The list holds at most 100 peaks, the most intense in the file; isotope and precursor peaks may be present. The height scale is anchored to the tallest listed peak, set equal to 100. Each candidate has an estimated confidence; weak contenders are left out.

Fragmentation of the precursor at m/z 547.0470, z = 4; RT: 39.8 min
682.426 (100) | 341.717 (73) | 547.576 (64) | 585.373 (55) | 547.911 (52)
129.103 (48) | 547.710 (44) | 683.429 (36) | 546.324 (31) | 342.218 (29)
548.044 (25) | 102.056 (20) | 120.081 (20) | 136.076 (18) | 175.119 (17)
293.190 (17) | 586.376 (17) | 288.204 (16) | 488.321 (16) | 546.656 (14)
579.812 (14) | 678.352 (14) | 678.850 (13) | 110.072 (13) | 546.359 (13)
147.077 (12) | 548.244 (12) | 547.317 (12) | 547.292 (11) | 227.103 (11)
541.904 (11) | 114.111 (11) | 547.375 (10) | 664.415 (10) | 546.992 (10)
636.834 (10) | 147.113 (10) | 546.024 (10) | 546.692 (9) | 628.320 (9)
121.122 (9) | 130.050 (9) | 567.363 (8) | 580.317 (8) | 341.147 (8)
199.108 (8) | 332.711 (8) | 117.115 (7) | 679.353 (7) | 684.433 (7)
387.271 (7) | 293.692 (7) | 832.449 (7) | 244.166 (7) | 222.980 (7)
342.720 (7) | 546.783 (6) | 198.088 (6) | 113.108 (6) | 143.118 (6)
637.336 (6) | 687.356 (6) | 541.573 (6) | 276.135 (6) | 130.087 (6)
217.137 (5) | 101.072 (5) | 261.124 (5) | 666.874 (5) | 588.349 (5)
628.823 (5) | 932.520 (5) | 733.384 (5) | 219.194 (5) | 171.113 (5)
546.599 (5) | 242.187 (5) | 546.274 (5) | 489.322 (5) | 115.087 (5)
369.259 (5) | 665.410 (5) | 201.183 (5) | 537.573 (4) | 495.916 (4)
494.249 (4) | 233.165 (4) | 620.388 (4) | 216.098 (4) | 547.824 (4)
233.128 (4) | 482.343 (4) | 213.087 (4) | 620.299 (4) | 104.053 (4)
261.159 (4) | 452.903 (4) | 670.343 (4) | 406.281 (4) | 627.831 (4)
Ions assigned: y1 +R (175.119) | y2 +I (288.204) | y3 +V (387.271) | y4 +T (488.321) | y5 +P (585.373) | y5 2+ (293.190) | y6 +P (682.426) | y6 2+ (341.717) | b2 +KI (242.187) | b5 +FQA (588.349) | b8 +SKE (932.520) | b10 2+ +PE (579.812) | b11 2+ +N (636.834) | b12 2+ +T (687.356) | y3-H2O (369.259) | y5-H2O (567.363) | y6-H2O (664.415) | y6-H2O 2+ (332.711) | b11-H2O 2+ (627.831) | b11-NH3 2+ (628.320) | b12-H2O 2+ (678.352) | int. PT-CO (171.113) | int. NT-H2O (198.088) | int. PT (199.108) | int. NT (216.098) | int. EP (227.103) | int. IF-CO (233.165) | int. IF (261.159) | int. FQ (276.135) | int. PEN (341.147) | Imm-Q (101.072) | Imm-E (102.056) | Imm-F (120.081) | y5 2+ 13C (293.692) | y6 2+ 13C (342.218) | y6 2+ 13C2 (342.720) | y4 13C (489.322) | b10 2+ 13C (580.317) | y5 13C (586.376) | b11-NH3 2+ 13C (628.823) | b11 2+ 13C (637.336) | b12-H2O 2+ 13C (678.850) | b12-H2O 2+ 13C2 (679.353) | y6 13C (683.429) | y6 13C2 (684.433)
Peptide call: KIFQASKEPENTEPPTVIR via the M+1 peak, good, 90%
Modified residues: none
Cleavages seen: 12 of 18
Organism: Homo sapiens
Neutral mass: 2184.159 Da (M+1 peak)
Order not shown by the fragments: K1-I2, F3-A5, S6-E8, P9-E10

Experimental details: Source species: Homo sapiens. The sample: material: kidney tissue; method: LC-MS/MS, Q Exactive HF. Proteolysis was carried out with trypsin. Fragmentation method: HCD.